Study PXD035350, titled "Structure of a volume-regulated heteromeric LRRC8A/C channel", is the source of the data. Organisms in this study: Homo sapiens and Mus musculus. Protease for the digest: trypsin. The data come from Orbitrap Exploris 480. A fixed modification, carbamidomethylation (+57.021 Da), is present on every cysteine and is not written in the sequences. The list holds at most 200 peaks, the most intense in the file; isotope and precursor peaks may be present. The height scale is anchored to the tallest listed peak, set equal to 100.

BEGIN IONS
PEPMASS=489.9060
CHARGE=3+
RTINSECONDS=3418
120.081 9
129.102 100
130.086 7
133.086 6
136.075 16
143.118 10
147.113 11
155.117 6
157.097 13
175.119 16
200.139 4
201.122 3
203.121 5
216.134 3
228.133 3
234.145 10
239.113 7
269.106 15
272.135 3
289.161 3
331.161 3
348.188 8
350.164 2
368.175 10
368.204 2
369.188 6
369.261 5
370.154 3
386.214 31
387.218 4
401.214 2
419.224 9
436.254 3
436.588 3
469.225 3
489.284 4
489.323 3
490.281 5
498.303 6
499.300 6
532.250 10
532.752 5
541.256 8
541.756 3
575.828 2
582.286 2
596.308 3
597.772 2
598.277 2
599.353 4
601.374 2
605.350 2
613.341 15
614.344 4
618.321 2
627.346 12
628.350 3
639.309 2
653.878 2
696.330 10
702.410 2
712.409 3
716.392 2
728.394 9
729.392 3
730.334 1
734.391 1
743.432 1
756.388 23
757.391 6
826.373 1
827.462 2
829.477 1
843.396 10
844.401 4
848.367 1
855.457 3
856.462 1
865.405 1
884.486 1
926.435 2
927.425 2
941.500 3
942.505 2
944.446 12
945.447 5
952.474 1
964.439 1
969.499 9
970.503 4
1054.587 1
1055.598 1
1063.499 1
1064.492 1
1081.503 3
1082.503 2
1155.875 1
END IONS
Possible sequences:
1. GVVMHTFGGYANSK, 0.99
Mods: none | Molecular formula: C65H98N18O19S | Mass error: -1.0 ppm | Bonds covered: 11 of 13 | Taxon: Homo sapiens | Order not shown by the fragments: G1-V2, V3-M4
Explained peaks:
120.08: F immonium
129.10: a2
130.09: y1-NH3
136.08: Y immonium
147.11: y1
157.10: b2
216.13: y2-H2O
234.15: y2
239.11: int. HT
269.11: int. MH
331.16: y3-NH3
348.19: y3
368.18: int. VMH
370.15: int. MHT
401.21: y4-H2O
419.22: y4
469.23: int. VMHT
532.25: y10-H2O²⁺
532.75: y10-H2O²⁺ iso1
541.26: y10²⁺
541.76: y10²⁺ iso1
582.29: y5
597.77: y11-H2O²⁺
598.28: y11-H2O²⁺ iso1
639.31: y6
696.33: y7
826.37: y8-NH3
843.40: y8
844.40: y8 iso1
926.44: y9-H2O
927.43: y9-NH3
944.45: y9
945.45: y9 iso1
1063.50: y10-H2O
1081.50: y10
1082.50: y10 iso1